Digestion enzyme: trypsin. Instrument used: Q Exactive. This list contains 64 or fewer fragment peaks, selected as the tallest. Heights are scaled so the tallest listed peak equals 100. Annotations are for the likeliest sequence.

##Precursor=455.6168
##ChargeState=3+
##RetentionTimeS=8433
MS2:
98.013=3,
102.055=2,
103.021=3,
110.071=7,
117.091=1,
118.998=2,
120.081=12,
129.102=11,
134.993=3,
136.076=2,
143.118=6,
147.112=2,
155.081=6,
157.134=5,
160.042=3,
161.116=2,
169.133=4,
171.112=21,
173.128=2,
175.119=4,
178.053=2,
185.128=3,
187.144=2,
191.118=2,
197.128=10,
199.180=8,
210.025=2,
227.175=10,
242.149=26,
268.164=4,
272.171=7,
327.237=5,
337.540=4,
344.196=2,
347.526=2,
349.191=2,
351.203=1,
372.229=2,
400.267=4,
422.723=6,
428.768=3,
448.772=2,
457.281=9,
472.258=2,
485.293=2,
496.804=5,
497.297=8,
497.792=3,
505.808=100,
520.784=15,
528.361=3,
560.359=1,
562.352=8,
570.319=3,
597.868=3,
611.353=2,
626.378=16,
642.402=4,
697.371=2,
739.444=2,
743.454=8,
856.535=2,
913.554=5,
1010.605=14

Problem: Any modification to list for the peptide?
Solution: No, none to report.

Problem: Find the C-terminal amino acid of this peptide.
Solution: R (arginine).

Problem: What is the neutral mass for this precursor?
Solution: The calculation (m/z − 1.00728) × 3 returns 1363.829 Da.

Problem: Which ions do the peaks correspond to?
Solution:
y1+ +R 175.119
y2+ +P 272.171
y3+ +K 400.267
y4+ +K 528.361
y5+ +N 642.402
y6+ +T 743.454
y6++ 372.229
y7+ +L 856.535
y7++ 428.768
y8+ +G 913.554
y8++ 457.281
y9+ +P 1010.605
y9++ 505.808
y10++ +L 562.352
y11++ +A 597.868
y12++ +G 626.378
b2+ +LG 171.112
b3+ +A 242.149
y8-NH3++ 448.772
y9-H2O++ 496.804
y9-NH3++ 497.297
a2+ 143.118
internal PG 155.081
internal AL-CO 157.134
internal AL 185.128
internal LPG 268.164
internal PGLTNK 611.353

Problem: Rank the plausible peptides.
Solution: LGALPGLTNKKPR
ID confidence: high, 99%

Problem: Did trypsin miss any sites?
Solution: missed=1; after K10.

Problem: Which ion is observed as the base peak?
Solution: You are looking at y9++ at m/z 505.808, which corresponds to the last 9 residues (PGLTNKKPR), charge 2+.

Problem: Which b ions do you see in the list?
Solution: b2 and b3.

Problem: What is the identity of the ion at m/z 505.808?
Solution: The peak at m/z 505.808 is the ion y9++, which here means the last 9 residues (PGLTNKKPR), charge 2+.